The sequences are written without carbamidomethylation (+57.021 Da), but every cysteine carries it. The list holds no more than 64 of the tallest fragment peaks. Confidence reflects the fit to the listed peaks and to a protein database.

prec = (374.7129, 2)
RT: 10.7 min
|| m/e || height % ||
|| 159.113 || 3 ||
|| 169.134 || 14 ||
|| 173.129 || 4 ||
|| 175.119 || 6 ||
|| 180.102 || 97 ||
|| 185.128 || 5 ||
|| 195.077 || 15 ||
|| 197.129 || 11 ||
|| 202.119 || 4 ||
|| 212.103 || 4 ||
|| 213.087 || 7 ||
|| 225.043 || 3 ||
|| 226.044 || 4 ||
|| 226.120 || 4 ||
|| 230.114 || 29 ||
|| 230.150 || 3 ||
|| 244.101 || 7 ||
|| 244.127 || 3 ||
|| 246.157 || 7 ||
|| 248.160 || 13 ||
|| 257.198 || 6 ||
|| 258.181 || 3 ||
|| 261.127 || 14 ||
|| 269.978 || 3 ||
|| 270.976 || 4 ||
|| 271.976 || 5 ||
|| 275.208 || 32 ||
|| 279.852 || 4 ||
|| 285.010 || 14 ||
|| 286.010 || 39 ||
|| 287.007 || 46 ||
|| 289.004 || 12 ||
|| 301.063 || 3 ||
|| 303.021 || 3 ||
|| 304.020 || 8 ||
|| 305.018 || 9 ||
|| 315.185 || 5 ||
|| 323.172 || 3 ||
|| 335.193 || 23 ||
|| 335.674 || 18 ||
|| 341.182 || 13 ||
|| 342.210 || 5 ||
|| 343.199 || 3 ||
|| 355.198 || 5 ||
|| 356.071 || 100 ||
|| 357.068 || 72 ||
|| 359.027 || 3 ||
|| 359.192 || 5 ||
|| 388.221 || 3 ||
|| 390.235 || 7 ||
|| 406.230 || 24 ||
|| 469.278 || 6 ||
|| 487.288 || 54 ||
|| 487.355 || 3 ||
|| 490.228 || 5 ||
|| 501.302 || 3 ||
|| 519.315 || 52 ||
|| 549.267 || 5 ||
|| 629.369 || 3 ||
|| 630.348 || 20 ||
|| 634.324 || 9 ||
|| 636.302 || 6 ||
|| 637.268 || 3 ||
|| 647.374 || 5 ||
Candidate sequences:
1. TQLASTK - 0.99
Modifications: none; Molecular formula: C31H57N9O12; Theoretical neutral mass: 747.4127 Da; Precursor error: -1.9 ppm; Matched intensity: 22%; Observed mass: 747.411 Da
Identified fragments:
519.315 → y(5)
230.114 → b(2)
406.230 → y(4)
335.193 → y(3)
630.348 → y(6)-NH3
248.160 → y(2)
213.087 → b(2)-NH3
647.374 → y(6)
315.185 → y(6)-H2O++
202.119 → a(2)
212.103 → b(2)-H2O
343.199 → b(3)
388.221 → y(4)-H2O
230.150 → y(2)-H2O
501.302 → y(5)-H2O
629.369 → y(6)-H2O

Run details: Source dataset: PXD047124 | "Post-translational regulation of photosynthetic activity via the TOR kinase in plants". In terms of species, the sample is from Nicotiana benthamiana. Recorded for this sample: material: leaf; treatment: biotin labelling; time: 2 h; extract: streptavidin enrichment of biotinylated proteins. Enzyme used for proteolysis: trypsin. Instrument = Q Exactive; fragmentation = HCD.